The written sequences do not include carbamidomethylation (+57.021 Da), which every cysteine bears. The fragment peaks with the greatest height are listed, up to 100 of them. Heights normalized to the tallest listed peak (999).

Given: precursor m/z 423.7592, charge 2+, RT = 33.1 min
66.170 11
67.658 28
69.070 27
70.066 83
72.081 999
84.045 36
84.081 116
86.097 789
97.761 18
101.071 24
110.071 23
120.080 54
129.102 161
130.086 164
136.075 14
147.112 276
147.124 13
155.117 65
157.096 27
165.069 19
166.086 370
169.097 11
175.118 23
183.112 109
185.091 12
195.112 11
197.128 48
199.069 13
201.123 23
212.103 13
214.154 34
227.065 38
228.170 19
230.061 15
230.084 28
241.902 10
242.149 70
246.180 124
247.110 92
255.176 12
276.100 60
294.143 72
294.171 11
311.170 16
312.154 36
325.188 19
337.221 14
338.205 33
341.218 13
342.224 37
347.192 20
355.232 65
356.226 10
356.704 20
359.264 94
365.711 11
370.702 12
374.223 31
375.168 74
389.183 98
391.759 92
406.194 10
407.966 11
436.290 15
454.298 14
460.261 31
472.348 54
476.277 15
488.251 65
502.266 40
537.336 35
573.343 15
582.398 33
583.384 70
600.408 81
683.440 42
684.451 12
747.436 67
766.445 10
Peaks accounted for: y1 +K = 147.112, y2 +V = 246.180, y3 +I = 359.264, y4 +I = 472.348, y5 +Q = 600.408, y6 +M[Oxidation] = 747.436, y6^2 = 374.223, b2 +VM[Oxidation] = 247.110, b3 +Q = 375.168, b4 +I = 488.251, y1-H2O = 129.102, y1-NH3 = 130.086, y2-H2O = 228.170, y5-NH3 = 583.384, y6-CH4SO = 683.440, y6-CH4SO^2 = 342.224, y6-NH3^2 = 365.711, b2-CH4SO = 183.112, b3-CH4SO = 311.170, b5-CH4SO = 537.336, prec-CH4SO^2 = 391.759, internal QI-CO = 214.154, internal QI = 242.149, internal M[Oxidation]Q = 276.100, internal QII = 355.232, internal M[Oxidation]QI = 389.183, internal QIIV = 454.298, internal M[Oxidation]QII = 502.266, imm. V = 72.081, imm. Q-NH3 = 84.045, imm. K-NH3 = 84.081, imm. L/I = 86.097, imm. Q = 101.071
Top hit: VM[Oxidation]QIIVK, 99%
PTMs: oxidation on M2; Share of listed intensity explained: 74%; Bonds covered: 6 of 6; Observed mass: 845.504 Da; Order not shown by the fragments: none

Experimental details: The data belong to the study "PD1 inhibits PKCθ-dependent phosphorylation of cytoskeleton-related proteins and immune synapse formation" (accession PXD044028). Sampled organism(s): Homo sapiens. Conditions of this sample: material: primary CD4 T cells; extract: anti-PKCθ immunoprecipitation. The proteins had been digested by trypsin.